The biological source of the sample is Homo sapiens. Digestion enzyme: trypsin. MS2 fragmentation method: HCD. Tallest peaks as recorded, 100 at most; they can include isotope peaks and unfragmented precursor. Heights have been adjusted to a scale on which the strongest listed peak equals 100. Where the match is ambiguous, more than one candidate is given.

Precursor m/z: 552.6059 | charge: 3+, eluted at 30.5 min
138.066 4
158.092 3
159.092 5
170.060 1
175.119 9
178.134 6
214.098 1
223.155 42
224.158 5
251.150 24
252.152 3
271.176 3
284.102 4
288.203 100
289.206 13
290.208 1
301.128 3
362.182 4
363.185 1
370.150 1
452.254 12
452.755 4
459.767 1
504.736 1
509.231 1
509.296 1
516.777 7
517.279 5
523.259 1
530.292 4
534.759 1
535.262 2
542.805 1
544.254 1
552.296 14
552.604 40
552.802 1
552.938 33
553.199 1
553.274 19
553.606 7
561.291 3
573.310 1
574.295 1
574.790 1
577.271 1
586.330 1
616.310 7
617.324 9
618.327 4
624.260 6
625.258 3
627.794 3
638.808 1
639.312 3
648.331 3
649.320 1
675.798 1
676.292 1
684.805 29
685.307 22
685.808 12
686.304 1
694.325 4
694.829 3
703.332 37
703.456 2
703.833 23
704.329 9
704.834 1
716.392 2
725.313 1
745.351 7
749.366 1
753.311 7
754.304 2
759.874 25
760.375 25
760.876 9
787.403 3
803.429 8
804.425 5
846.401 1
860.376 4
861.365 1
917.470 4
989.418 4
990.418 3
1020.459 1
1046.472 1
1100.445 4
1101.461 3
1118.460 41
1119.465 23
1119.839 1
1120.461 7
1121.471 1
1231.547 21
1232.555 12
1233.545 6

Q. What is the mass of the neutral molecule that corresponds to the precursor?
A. Subtract 1.00728 from the m/z and multiply the result by 3: 1654.796 Da.

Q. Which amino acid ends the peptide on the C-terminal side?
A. Arginine, i.e. R.

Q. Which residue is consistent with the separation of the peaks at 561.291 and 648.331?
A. With a residue mass of 87.032, serine (S) matches the gap of 87.040.

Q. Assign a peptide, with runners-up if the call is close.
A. HIEEDEVRSSADLR
Match probability: 99%
Alternative assignments: none

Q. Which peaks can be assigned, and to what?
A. 158.092: y1-17, 175.119: y1, 223.155: a2, 224.158: a2 iso1, 251.150: b2, 252.152: b2 iso1, 271.176: y2-17, 288.203: y2, 289.206: y2 iso1, 290.208: y2 iso2, 362.182: b3-18, 363.185: b3-18 iso1, 452.254: y8^2+, 452.755: y8^2+ iso1, 504.736: b8^2+, 509.231: b4, 516.777: y9^2+, 517.279: y9^2+ iso1, 552.604: precursor^3+, 552.938: precursor^3+ iso1, 553.274: precursor^3+ iso2, 553.606: precursor^3+ iso3, 561.291: y5, 574.295: y10^2+, 624.260: b5, 625.258: b5 iso1, 638.808: y11^2+, 648.331: y6, 675.798: b12-18^2+, 676.292: b12-17^2+, 684.805: b12^2+, 685.307: b12^2+ iso1, 685.808: b12^2+ iso2, 686.304: b12^2+ iso3, 694.325: y12-18^2+, 694.829: y12-18^2+ iso1, 703.332: y12^2+, 703.833: y12^2+ iso1, 704.329: y12^2+ iso2, 704.834: y12^2+ iso3, 725.313: a6, 753.311: b6, 759.874: y13^2+, 760.375: y13^2+ iso1, 760.876: y13^2+ iso2, 787.403: y7-17

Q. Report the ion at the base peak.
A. m/z 288.203 = y2; the last 2 residues (LR), charge 1+.

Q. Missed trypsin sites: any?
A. 1 in total, after R8.

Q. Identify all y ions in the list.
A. y1, y2, y5, y6, y8, y9, y10, y11, y12 and y13.

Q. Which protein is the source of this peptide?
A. Syntaxin-3 (STX3, Q13277), residues 101 to 114.